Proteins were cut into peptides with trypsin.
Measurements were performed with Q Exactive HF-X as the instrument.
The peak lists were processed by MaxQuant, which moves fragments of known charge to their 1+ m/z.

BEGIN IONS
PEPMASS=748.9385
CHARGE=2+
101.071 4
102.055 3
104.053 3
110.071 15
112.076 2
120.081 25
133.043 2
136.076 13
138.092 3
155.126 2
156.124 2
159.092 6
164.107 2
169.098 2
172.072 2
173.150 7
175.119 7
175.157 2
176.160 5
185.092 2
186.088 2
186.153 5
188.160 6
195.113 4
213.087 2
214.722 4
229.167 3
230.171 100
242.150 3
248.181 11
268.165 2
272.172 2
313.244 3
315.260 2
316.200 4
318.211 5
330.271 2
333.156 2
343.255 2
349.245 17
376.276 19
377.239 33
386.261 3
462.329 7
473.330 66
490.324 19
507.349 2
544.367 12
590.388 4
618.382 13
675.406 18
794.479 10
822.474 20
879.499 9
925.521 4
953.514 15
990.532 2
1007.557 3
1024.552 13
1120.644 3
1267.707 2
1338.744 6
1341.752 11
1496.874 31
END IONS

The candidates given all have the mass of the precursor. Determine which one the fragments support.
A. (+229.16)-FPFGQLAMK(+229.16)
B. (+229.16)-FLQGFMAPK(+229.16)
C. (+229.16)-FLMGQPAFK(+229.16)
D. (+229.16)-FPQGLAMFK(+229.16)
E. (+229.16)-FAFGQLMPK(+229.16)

(+229.16)-FLQGFMAPK(+229.16), option B. The counts of b and y ions that match are 3 for A, 13 for B, 5 for C, 3 for D and 5 for E.

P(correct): 99%
Peak assignments:
* 376.276 = y1
* 473.330 = y2
* 544.367 = y3
* 879.499 = y6
* 1007.557 = y7
* 1120.644 = y8
* 377.239 = b1
* 490.324 = b2
* 618.382 = b3
* 675.406 = b4
* 822.474 = b5
* 953.514 = b6
* 1024.552 = b7
* 990.532 = y7-NH3
* 349.245 = a1
* 462.329 = a2
* 590.388 = a3
* 794.479 = a5
* 925.521 = a6
* 1496.874 = parent
* 169.098 = int AP
* 186.088 = int QG
* 242.150 = int LQ
* 333.156 = int QGF
* 101.071 = imm Q
* 104.053 = imm M
* 120.081 = imm F
* 230.171 = whole tag